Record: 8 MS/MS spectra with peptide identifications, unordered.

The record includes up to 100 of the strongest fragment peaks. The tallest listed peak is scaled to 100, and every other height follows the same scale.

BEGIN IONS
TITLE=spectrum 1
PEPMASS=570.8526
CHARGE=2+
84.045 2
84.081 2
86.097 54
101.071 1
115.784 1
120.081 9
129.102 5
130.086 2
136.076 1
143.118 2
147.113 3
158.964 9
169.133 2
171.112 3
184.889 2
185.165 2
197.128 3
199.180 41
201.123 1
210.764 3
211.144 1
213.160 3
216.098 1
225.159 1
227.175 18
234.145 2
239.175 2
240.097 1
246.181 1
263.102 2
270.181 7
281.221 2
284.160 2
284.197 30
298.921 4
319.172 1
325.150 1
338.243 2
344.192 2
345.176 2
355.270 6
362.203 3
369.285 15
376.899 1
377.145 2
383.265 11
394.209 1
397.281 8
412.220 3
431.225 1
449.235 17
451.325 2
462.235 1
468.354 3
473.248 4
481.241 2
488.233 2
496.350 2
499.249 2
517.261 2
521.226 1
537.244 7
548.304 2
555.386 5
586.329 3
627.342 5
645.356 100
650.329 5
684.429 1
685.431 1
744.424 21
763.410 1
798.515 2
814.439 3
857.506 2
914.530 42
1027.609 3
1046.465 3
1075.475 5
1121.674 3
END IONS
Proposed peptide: LLGLVPVSQSK 99%
Chemical formula: C52H93N13O15; Calculated mass: 1139.6914 Da; Residues whose order the peaks leave open: none
Marked peaks: 147.113 (y1 +K); 234.145 (y2 +S); 362.203 (y3 +Q); 449.235 (y4 +S); 548.304 (y5 +V); 645.356 (y6 +P); 744.424 (y7 +V); 857.506 (y8 +L); 914.530 (y9 +G); 1027.609 (y10 +L); 227.175 (b2 +LL); 284.197 (b3 +G); 397.281 (b4 +L); 496.350 (b5 +V); 129.102 (y1-H2O); 130.086 (y1-NH3); 344.192 (y3-H2O); 345.176 (y3-NH3); 431.225 (y4-H2O); 627.342 (y6-H2O); 199.180 (a2); 369.285 (a4); 468.354 (a5); 143.118 (LG-CO internal); 169.133 (VP-CO internal); 171.112 (LG internal); 185.165 (LV-CO internal); 197.128 (VP internal); 213.160 (LV internal); 216.098 (SQ internal); 270.181 (GLV internal); 284.160 (PVS internal); 383.265 (LGLV internal); 412.220 (PVSQ internal); 499.249 (PVSQS internal); 84.045 (Q-NH3 immonium); 84.081 (K-NH3 immonium); 86.097 (L/I immonium); 101.071 (Q immonium)

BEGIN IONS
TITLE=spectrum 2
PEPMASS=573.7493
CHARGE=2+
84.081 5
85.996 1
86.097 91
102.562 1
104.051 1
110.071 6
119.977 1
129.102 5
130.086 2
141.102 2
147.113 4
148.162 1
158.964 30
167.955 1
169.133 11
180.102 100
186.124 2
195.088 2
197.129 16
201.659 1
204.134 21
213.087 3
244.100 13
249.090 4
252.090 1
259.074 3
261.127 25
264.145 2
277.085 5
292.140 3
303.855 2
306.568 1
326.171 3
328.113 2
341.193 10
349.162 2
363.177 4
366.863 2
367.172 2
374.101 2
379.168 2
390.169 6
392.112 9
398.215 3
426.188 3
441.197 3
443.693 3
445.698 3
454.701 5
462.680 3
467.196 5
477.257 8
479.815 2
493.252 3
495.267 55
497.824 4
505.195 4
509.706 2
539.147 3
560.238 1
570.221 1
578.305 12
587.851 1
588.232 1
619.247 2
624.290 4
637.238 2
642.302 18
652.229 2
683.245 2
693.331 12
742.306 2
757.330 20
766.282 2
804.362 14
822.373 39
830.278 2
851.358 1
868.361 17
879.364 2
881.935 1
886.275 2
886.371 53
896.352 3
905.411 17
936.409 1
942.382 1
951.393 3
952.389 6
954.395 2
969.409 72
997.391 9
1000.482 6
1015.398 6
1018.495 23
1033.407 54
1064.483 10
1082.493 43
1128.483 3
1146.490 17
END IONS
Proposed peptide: IM(+15.99)EDM(+15.99)PGHGK 99%
Chemical formula: C46H75N13O17S2; Calculated mass: 1145.4845 Da; Residues whose order the peaks leave open: none
Marked peaks: 147.113 (y1 +K); 204.134 (y2 +G); 341.193 (y3 +H); 398.215 (y4 +G); 495.267 (y5 +P); 642.302 (y6 +M(+15.99)); 757.330 (y7 +D); 379.168 (y7²⁺); 886.371 (y8 +E); 443.693 (y8²⁺); 1033.407 (y9 +M(+15.99)); 261.127 (b2 +IM(+15.99)); 390.169 (b3 +E); 505.195 (b4 +D); 652.229 (b5 +M(+15.99)); 129.102 (y1-H2O); 130.086 (y1-NH3); 186.124 (y2-H2O); 578.305 (y6-CH4SO); 693.331 (y7-CH4SO); 822.373 (y8-CH4SO); 868.361 (y8-H2O); 969.409 (y9-CH4SO); 1015.398 (y9-H2O); 197.129 (b2-CH4SO); 326.171 (b3-CH4SO); 441.197 (b4-CH4SO); 588.232 (b5-CH4SO); 742.306 (b7-CH4SO); 879.364 (b8-CH4SO); 1146.490 (prec); 292.140 (PGH internal); 349.162 (PGHG internal); 374.101 (M(+15.99)ED-H2O internal); 392.112 (M(+15.99)ED internal); 539.147 (M(+15.99)EDM(+15.99) internal); 84.081 (K-NH3 immonium); 86.097 (L/I immonium); 104.051 (M immonium); 110.071 (H immonium)

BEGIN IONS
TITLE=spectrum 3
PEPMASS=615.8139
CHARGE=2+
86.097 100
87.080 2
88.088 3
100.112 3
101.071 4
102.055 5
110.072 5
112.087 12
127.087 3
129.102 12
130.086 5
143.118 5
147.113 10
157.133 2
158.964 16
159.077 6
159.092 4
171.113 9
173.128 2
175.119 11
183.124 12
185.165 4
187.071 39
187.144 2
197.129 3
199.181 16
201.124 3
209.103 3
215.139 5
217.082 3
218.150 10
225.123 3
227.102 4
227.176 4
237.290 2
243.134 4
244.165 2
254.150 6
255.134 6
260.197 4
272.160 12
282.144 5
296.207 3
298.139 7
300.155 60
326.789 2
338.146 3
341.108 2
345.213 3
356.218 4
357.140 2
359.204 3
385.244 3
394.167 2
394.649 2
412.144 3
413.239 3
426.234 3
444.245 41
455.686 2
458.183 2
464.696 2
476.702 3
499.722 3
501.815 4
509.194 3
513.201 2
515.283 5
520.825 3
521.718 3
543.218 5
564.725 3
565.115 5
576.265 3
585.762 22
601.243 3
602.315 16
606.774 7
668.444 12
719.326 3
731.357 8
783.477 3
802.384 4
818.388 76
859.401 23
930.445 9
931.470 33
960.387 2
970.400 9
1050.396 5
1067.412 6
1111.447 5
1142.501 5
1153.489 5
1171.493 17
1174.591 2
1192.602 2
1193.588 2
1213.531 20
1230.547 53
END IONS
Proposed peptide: DALISESAPEAK 99%
Chemical formula: C52H87N13O21; Calculated mass: 1229.6139 Da; Residues whose order the peaks leave open: D1-A2, P9-E10
Marked peaks: 147.113 (y1 +K); 218.150 (y2 +A); 444.245 (y4 +PE); 515.283 (y5 +A); 602.315 (y6 +S); 731.357 (y7 +E); 818.388 (y8 +S); 931.470 (y9 +I); 187.071 (b2 +DA); 300.155 (b3 +L); 413.239 (b4 +I); 129.102 (y1-H2O); 130.086 (y1-NH3); 201.124 (y2-NH3); 426.234 (y4-H2O); 282.144 (b3-H2O); 159.077 (a2); 272.160 (a3); 385.244 (a4); 199.181 (LI-CO internal); 217.082 (SE internal); 227.102 (PE internal); 227.176 (LI internal); 298.139 (APE internal); 86.097 (L/I immonium); 102.055 (E immonium)

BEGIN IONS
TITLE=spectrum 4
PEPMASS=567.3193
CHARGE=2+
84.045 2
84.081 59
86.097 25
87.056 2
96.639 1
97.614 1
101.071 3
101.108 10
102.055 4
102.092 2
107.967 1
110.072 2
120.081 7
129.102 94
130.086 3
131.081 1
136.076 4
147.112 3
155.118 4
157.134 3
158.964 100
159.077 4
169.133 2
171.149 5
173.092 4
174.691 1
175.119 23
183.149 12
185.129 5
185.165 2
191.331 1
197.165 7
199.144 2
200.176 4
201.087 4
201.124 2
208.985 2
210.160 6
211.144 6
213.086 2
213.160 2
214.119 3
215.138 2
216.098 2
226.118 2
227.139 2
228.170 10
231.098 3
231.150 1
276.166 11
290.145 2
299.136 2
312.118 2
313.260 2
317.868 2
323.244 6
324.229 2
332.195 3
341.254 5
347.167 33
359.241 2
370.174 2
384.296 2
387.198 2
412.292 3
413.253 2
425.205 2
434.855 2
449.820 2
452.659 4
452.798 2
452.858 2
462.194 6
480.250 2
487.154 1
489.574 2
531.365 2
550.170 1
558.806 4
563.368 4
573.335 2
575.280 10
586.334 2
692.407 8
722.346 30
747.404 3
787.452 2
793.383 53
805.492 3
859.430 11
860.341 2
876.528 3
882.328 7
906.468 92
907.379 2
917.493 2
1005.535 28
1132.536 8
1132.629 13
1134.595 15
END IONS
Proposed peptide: KVIAFLDGDR 99%
Chemical formula: C51H84N14O15; Calculated mass: 1132.6241 Da; Residues whose order the peaks leave open: none
Marked peaks: 175.119 (y1 +R); 290.145 (y2 +D); 347.167 (y3 +G); 462.194 (y4 +D); 575.280 (y5 +L); 722.346 (y6 +F); 793.383 (y7 +A); 906.468 (y8 +I); 1005.535 (y9 +V); 228.170 (b2 +KV); 341.254 (b3 +I); 412.292 (b4 +A); 210.160 (b2-H2O); 211.144 (b2-NH3); 323.244 (b3-H2O); 324.229 (b3-NH3); 101.108 (a1); 200.176 (a2); 313.260 (a3); 384.296 (a4); 558.806 (prec-NH3²⁺); 157.134 (IA-CO internal); 185.129 (IA internal); 185.165 (VI-CO internal); 213.160 (VI internal); 332.195 (IAF internal); 84.081 (K-NH3 immonium); 86.097 (L/I immonium); 120.081 (F immonium)

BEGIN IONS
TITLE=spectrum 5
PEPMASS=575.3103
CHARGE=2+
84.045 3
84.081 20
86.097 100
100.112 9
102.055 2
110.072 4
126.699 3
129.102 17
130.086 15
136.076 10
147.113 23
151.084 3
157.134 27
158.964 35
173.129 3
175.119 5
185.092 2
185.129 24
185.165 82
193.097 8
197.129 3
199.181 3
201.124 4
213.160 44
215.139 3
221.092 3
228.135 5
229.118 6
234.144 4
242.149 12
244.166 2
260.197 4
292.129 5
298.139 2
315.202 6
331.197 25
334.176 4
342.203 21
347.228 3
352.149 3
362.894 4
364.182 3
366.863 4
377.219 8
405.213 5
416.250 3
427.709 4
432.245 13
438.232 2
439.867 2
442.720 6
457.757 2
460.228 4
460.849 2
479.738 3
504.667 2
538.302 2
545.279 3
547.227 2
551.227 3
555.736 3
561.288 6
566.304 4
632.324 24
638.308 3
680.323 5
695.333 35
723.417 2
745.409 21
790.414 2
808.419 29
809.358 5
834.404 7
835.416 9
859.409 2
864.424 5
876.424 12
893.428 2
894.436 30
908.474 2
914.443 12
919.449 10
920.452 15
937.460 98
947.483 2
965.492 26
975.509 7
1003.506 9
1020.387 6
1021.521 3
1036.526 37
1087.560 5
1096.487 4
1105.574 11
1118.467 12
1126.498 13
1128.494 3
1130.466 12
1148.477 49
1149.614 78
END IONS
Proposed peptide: LAGYLAETPSK 99%
Chemical formula: C52H84N12O17; Calculated mass: 1148.6077 Da; Residues whose order the peaks leave open: none
Marked peaks: 147.113 (y1 +K); 234.144 (y2 +S); 331.197 (y3 +P); 432.245 (y4 +T); 561.288 (y5 +E); 632.324 (y6 +A); 745.409 (y7 +L); 908.474 (y8 +Y); 965.492 (y9 +G); 1036.526 (y10 +A); 185.129 (b2 +LA); 242.149 (b3 +G); 405.213 (b4 +Y); 1003.506 (b10); 129.102 (y1-H2O); 130.086 (y1-NH3); 947.483 (y9-H2O); 157.134 (a2); 377.219 (a4); 975.509 (a10); 566.304 (prec-H2O²⁺); 1149.614 (prec); 292.129 (AGY internal); 334.176 (GYL internal); 84.045 (E-H2O immonium); 84.081 (K-NH3 immonium); 86.097 (L/I immonium); 102.055 (E immonium); 136.076 (Y immonium)

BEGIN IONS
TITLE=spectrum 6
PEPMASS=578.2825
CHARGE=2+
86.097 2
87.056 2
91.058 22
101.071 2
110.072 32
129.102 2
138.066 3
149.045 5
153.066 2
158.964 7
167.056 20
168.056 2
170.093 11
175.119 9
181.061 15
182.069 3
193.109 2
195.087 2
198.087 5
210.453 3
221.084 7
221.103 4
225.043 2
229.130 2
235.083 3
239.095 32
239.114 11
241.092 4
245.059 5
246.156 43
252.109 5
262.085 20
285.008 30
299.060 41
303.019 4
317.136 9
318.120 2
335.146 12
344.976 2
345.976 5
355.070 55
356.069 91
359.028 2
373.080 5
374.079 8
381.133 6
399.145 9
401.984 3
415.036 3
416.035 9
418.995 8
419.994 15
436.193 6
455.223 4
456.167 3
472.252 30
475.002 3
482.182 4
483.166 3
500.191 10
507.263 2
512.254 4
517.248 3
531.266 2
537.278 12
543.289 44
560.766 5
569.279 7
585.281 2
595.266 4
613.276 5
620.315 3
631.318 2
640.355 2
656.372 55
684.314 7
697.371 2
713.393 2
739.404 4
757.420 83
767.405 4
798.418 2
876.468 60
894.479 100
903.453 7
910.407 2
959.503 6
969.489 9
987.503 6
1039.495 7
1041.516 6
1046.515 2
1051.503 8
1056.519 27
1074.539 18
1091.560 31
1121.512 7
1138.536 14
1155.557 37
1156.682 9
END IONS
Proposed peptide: NM(+15.99)HTIAPEAR 99%
Chemical formula: C47H78N16O16S; Calculated mass: 1154.5502 Da; Residues whose order the peaks leave open: P7-E8
Marked peaks: 175.119 (y1 +R); 246.156 (y2 +A); 472.252 (y4 +PE); 543.289 (y5 +A); 656.372 (y6 +I); 757.420 (y7 +T); 894.479 (y8 +H); 1041.516 (y9 +M(+15.99)); 262.085 (b2 +NM(+15.99)); 399.145 (b3 +H); 500.191 (b4 +T); 613.276 (b5 +I); 684.314 (b6 +A); 910.407 (b8 +PE); 229.130 (y2-NH3); 455.223 (y4-NH3); 739.404 (y7-H2O); 876.468 (y8-H2O); 512.254 (y9-H2O²⁺); 198.087 (b2-CH4SO); 245.059 (b2-NH3); 335.146 (b3-CH4SO); 381.133 (b3-H2O); 436.193 (b4-CH4SO); 482.182 (b4-H2O); 483.166 (b4-NH3); 595.266 (b5-H2O); 620.315 (b6-CH4SO); 87.056 (a1); 585.281 (a5); 569.279 (prec-H2O²⁺); 1155.557 (prec); 221.103 (HT-H2O internal); 239.114 (HT internal); 86.097 (L/I immonium); 110.072 (H immonium)

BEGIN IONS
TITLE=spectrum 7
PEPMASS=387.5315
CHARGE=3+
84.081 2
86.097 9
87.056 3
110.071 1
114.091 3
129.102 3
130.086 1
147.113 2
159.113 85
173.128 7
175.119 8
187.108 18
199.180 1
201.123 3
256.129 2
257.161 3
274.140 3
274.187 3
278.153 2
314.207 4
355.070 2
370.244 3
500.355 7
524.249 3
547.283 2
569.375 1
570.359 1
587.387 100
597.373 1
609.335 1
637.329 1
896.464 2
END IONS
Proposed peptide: SLHDALM(+15.99)VMK 85% / SLHDALMVM(+15.99)K 5%
The fragments leave the site open.
Chemical formula: C49H85N13O15S2; Calculated mass: 1159.5730 Da; Residues whose order the peaks leave open: S1-L2, H3-A5, M7-V8
Marked peaks under the best match: 147.113 (y1 +K); 278.153 (y2 +M); 201.123 (b2 +SL); 524.249 (b5 +HDA); 637.329 (b6 +L); 129.102 (y1-H2O); 130.086 (y1-NH3); 896.464 (y8-CH4SO); 173.128 (a2); 609.335 (a6); 84.081 (K-NH3 immonium); 86.097 (L/I immonium); 110.071 (H immonium)

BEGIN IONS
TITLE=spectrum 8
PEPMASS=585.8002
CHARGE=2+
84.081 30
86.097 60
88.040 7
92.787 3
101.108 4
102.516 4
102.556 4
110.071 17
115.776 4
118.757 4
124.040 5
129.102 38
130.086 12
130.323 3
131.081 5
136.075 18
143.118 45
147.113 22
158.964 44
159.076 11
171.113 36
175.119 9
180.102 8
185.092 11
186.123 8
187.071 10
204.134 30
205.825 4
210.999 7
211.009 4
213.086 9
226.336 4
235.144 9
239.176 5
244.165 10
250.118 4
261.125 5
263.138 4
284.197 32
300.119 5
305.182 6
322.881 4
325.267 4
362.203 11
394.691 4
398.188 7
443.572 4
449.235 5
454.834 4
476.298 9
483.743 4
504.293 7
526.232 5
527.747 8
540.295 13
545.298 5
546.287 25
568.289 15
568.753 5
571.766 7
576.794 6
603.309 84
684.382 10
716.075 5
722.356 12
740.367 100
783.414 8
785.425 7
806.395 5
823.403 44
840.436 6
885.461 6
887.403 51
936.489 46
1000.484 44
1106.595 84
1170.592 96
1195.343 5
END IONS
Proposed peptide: GILM(+15.99)HGPSGTGK 99%
Chemical formula: C49H83N15O16S; Calculated mass: 1169.5863 Da; Residues whose order the peaks leave open: G1-I2
Marked peaks: 147.113 (y1 +K); 204.134 (y2 +G); 305.182 (y3 +T); 362.203 (y4 +G); 449.235 (y5 +S); 546.287 (y6 +P); 603.309 (y7 +G); 740.367 (y8 +H); 887.403 (y9 +M(+15.99)); 1000.484 (y10 +L); 171.113 (b2 +GI); 284.197 (b3 +L); 568.289 (b5 +M(+15.99)H); 129.102 (y1-H2O); 130.086 (y1-NH3); 186.123 (y2-H2O); 823.403 (y9-CH4SO); 936.489 (y10-CH4SO); 504.293 (b5-CH4SO); 143.118 (a2); 540.295 (a5); 576.794 (prec-H2O²⁺); 1170.592 (prec); 131.081 (GT-CO internal); 159.076 (GT internal); 185.092 (PS internal); 261.125 (LM(+15.99) internal); 398.188 (LM(+15.99)H internal); 84.081 (K-NH3 immonium); 86.097 (L/I immonium); 101.108 (K immonium); 110.071 (H immonium)

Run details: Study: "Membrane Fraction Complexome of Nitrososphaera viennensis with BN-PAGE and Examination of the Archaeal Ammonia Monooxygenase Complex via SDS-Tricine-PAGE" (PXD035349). The sample analysed here came from Nitrososphaera viennensis EN76. The study characterises the membrane protein complexes of the ammonia-oxidizing archaeon Nitrososphaera viennensis to determine the subunit composition of the ammonia monooxygenase (AMO) complex. Membrane proteins from bioreactor-grown cells were separated by blue native PAGE, and gel bands were analysed by proteomics. The main AMO band was further resolved by SDS-Tricine-PAGE, and an AmoC band was digested with trypsin, chymotrypsin or GluC to distinguish AmoC homologs. The digesting enzyme was trypsin. Mass spectrometer used: Q Exactive HF. Charge deconvolution was applied to those fragments whose charge was readable.